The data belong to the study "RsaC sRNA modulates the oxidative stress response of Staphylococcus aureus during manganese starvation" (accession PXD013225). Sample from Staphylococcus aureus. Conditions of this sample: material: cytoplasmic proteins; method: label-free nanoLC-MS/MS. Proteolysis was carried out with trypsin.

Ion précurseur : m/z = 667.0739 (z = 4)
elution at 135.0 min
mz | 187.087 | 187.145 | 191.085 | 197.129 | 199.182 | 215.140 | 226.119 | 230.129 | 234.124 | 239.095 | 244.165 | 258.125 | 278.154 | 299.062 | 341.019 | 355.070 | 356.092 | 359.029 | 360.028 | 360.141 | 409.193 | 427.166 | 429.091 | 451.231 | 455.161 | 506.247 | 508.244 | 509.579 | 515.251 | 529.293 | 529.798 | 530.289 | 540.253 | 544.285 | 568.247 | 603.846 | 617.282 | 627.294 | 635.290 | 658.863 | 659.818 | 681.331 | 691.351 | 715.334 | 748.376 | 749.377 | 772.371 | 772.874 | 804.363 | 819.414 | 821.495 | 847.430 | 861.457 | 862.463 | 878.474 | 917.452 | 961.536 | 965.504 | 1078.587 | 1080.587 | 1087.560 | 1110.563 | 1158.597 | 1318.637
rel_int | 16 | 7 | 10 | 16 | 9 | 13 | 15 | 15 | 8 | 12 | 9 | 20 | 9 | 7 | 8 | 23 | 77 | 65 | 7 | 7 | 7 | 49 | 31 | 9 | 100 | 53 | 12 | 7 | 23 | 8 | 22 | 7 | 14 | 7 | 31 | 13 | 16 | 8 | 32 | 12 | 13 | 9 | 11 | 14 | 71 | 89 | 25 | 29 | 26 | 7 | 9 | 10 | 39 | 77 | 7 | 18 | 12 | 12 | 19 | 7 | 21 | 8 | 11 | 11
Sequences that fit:
- AWTFKQGMTAPQC[Carbamidomethyl]AGIIHTDFER (prob. 99%)
Molecular formula: C118H177N33O34S2
Intensity explained: 24%
Backbone bonds with an ion: 10 of 22
Observed mass: 2664.266 Da
Residues the ladder does not order: A1-W2, T3-F4, K5-G7, M8-A10, P11-Q12, G15-I16, H18-D20, F21-R23
Peak annotations: b4 at 506.25, y13²⁺ isotope at 772.87, y6 at 804.36, y13²⁺ at 772.37, y13³⁺ at 515.25, y9 at 1087.56, b2 at 258.13, y7 at 917.45, y3²⁺ at 226.12, a2 at 230.13, y12-NH3²⁺ at 715.33, y11²⁺ at 659.82, y10 at 1158.60, y11 at 1318.64, y3 at 451.23, int. PQC[Carbamidomethyl]AGI at 627.29, b7 at 819.41, y9²⁺ at 544.29